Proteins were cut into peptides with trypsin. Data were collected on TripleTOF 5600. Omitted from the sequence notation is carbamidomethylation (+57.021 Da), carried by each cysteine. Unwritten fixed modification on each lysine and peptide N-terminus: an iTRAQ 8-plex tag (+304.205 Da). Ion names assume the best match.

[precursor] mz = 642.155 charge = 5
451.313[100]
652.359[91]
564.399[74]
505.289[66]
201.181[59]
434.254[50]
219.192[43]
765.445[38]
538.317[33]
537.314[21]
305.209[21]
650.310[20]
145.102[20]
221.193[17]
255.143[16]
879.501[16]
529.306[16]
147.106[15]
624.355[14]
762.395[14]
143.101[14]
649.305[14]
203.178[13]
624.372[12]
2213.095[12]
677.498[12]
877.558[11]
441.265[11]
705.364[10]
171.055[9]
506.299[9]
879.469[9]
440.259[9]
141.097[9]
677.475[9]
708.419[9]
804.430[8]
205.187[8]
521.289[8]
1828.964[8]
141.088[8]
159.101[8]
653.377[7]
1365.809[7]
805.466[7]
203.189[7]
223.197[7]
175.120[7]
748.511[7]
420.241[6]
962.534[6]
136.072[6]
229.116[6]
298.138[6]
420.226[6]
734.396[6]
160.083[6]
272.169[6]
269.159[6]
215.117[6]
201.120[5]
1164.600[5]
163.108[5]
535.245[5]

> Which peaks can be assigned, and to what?
451.313 is y1, 652.359 is b3, 564.399 is y2, 505.289 is b2, 434.254 is b1, 765.445 is b4, 305.209 is cleaved tag, 879.501 is b5, 624.372 is a3, 2213.095 is b15-H2O, 877.558 is y5, 677.475 is y3, 1828.964 is b11, 748.511 is y4, 962.534 is b6-H2O, 229.116 is int. LD, 734.396 is int. EDKG, 201.120 is int. SL

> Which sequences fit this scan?
1. EAFLNTEDKGDSLDSVEALIK (confidence 0.99)

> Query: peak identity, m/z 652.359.
m/z 652.359: b3, the first 3 residues (EAF), charge 1+.

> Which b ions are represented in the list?
b1, b2, b3, b4, b5 and b11.

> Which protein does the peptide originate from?
Spectrin alpha chain, non-erythrocytic 1 (Sptan1, P16546), residues 1465 to 1485.

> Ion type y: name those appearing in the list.
y1, y2, y3, y4 and y5.